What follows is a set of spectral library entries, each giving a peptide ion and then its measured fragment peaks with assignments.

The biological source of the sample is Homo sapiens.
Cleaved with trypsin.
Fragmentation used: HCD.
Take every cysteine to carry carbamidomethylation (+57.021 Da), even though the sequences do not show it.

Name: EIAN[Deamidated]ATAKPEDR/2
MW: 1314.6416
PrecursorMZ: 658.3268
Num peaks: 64
91.040 7
97.029 22
101.072 19
110.072 42
127.039 22
127.087 24
129.066 7
129.103 59
130.086 12
143.082 12
143.118 32
145.050 17
147.113 17
155.081 22
158.092 12 y1-NH3
171.077 30
173.056 7
175.119 63 y1
181.109 24
187.071 12 int AN[Deamidated]
197.128 19
200.139 28 int AK
209.104 41
215.139 100 a2
225.123 12 b2-H2O
243.134 30 b2
246.182 7
258.108 14 int AN[Deamidated]A
290.145 20 y2
296.161 15 b3-H2O
300.119 10
341.147 12
355.683 11
408.715 13 y7++
411.188 17 b4-H2O
444.235 27 y8++
501.751 19 y9++
516.241 79 y4
537.265 69 y10++
583.278 11 b6-H2O
588.631 11
588.964 12
593.807 12 y11++
603.612 18
603.945 22
604.275 12
626.803 12
627.287 12
640.318 16
644.337 37 y5
648.845 6
649.325 63 precursor-H2O++
655.810 13
710.357 25
715.373 53 y6
778.397 36
816.422 61 y7
886.414 12
887.448 47
911.430 22
989.967 10
1002.478 39 y9
1044.980 12
1073.521 73 y10
Conf.: confident

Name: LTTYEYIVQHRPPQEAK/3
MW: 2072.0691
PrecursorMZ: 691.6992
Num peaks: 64
125.108 9
129.103 17 y1-H2O
130.087 12 y1-NH3
136.076 36 immonium Y
142.123 34
147.114 14 y1
152.108 21
169.135 9
187.145 36 a2
197.130 28 b2-H2O
215.140 24 b2
218.150 21 y2
237.124 65 int TY-CO
247.110 11 int TY-H2O
249.161 14 int YI-CO
265.119 32 int TY
277.158 12 int YI
280.167 12
293.114 29 int YE
294.182 11
294.954 8
298.178 25 b3-H2O
338.149 10
376.152 14 int TYE-H2O
394.162 16 int TYE
406.200 13 int EYI
452.219 10 int PPQE
456.181 11 int YEY
474.275 9
492.284 34
504.287 14
523.259 10
541.264 19
546.295 9
557.230 9 int TYEY
595.328 24 y10++
624.834 9
642.333 9
651.345 15 y6-H2O
651.872 20 y11++
669.360 100 y6
674.383 17
724.886 12 y12-NH3++
725.370 12
733.401 52 y12++
788.924 11 y13-H2O++
789.420 17 y13-H2O++ isotope
797.451 12
797.923 40 y13++
825.462 38 y7
834.421 13
879.459 31 y14++
926.494 11
929.979 36 y15++
962.520 48 y8
972.507 11
980.502 15 y16++
1006.561 17
1007.563 48
1073.560 13 y9-NH3
1089.563 9
1090.572 32 y9
1189.648 28 y10
1190.627 24
Conf.: confident

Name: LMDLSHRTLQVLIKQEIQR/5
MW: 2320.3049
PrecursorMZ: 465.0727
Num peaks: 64
120.082 16
129.103 41
169.135 45
175.120 17 y1
199.182 9
201.125 23
217.138 22 a2
219.081 12
223.065 13
242.188 5
247.077 18
273.032 9
284.011 26
297.032 12
303.180 20 y2
315.043 5
328.182 11 y5-H2O++
343.019 5
359.031 16
360.031 32
360.157 9 b3
361.030 99
401.233 20 y6++
416.264 20 y3
429.215 35
431.090 100
447.121 32
457.779 23 y7++
463.278 5
476.258 21
496.996 10
509.994 22
514.321 17 y8++
515.799 10
516.052 5
520.055 28
520.307 29
525.793 19
541.778 18
542.673 5
545.308 38 y4
548.557 16
548.813 17
552.817 43
553.067 30
563.854 12 y9++
582.333 20
588.023 17 y14+++
591.313 16
598.318 27 b10++
611.359 10
617.035 46 y15+++
647.854 19 b11++
654.732 26 y16+++
656.347 5 y5-NH3
673.367 60 y5
687.403 9
687.733 14
693.070 39 y17+++
725.402 5
801.464 37 y6
828.438 5
914.538 19 y7
935.551 9
Conf.: confident

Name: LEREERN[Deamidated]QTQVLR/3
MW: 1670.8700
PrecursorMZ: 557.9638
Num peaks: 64
110.072 12
112.087 4 immonium R-NH3
115.087 4
129.102 13
158.093 16 y1-NH3
175.119 71 y1
215.139 17 a2
244.165 6
271.177 5 y2-NH3
319.171 5
387.270 14 y3
399.237 7 b3
407.216 7 b6++
412.183 4
416.221 24
428.737 13
432.257 5
464.728 100 b7++
477.257 47 y11+++
500.284 5 a4
508.288 22 y8++
515.329 15 y4
520.253 4
522.259 31
528.278 31 b4
532.280 5
538.625 6
540.945 5
543.288 7
543.625 17
546.285 28
546.950 14
548.767 4
551.963 6 precursor-H2O+++
552.292 42 precursor-NH3+++
561.301 5
572.806 66 y9++
616.378 19 y5
629.318 7
632.336 19
637.328 14 y10++
643.311 34 b10++
657.322 7 b5
678.850 21
692.843 44 b11++
694.367 6
703.377 19
706.865 21 y11-NH3++
735.391 19
736.403 4
741.400 5
744.440 45 y6
749.391 47 b12++
758.389 7
758.892 16
762.380 7
762.871 6
771.390 43 y12-NH3++
796.394 4 b6-NH3
831.426 13
842.438 5 y7-NH3
859.461 12 y7
919.451 6
946.460 17
Conf.: confident

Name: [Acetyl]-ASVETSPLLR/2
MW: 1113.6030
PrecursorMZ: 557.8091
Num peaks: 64
130.086 6
136.076 23
141.102 6
143.118 10
145.097 4
147.113 8
155.082 13
158.092 6 y1-NH3
159.076 3
159.092 7
159.113 17 int SV-CO
165.066 10
169.097 4 int SV-H2O
171.113 5
173.092 42 a2
175.119 44 y1
183.076 63 b2-H2O
183.149 6 int PL-CO
185.092 5 int SP
185.165 4
187.108 7 int SV
197.129 4
201.087 50 b2
201.123 24 int VE-CO
211.144 8 int PL
213.087 5
213.160 5
216.098 4
229.118 10 int VE
236.139 3
244.166 7
245.128 3
249.674 3
254.150 9
264.135 5
270.640 5
271.177 6 y2-NH3
272.161 4 a3
282.145 21 b3-H2O
288.203 8 y2
296.151 12
298.176 4 int SPL
300.155 4 b3
324.145 19
358.154 3
361.692 4
392.164 8
481.313 16 y4-NH3
498.340 28 y4
528.326 11
568.267 18
568.346 4 y5-NH3
585.372 29 y5
643.353 6
686.420 71 y6
715.303 7
740.368 4
757.395 16
797.452 19 y7-H2O
815.462 100 y7
856.464 6
896.522 3 y8-H2O
914.531 45 y8
1001.563 17 y9
Conf.: confident